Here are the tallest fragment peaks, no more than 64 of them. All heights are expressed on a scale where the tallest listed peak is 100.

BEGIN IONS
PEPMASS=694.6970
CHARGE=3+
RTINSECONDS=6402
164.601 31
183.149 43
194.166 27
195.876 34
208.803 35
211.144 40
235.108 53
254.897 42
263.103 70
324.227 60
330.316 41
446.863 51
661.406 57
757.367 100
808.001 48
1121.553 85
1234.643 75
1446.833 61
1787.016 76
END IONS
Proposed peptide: FDYPILVINHLAQGYYR - 90%
Modifications: none
Formula: C100H144N24O25
Monoisotopic mass: 2081.0734 Da
Explained intensity: 43%
Backbone bonds with an ion: 4 of 16
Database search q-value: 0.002
Protein match: Protein TMA108 (TMA108, P40462)
Residues: 559-575
Taxon: Saccharomyces cerevisiae
Observed mass: 2081.069 Da
Fragment assignments:
mz,ion
757.37,y6
1121.55,y9
1234.64,y10
263.10,b2
235.11,a2
324.23,internal PIL

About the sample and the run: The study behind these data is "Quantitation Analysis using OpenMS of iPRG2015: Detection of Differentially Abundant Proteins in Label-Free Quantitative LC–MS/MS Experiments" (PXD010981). The origin of the sample is Saccharomyces cerevisiae. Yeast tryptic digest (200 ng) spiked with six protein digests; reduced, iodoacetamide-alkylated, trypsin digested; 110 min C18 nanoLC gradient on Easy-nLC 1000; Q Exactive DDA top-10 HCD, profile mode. Digested with trypsin. Setup: Q Exactive, HCD.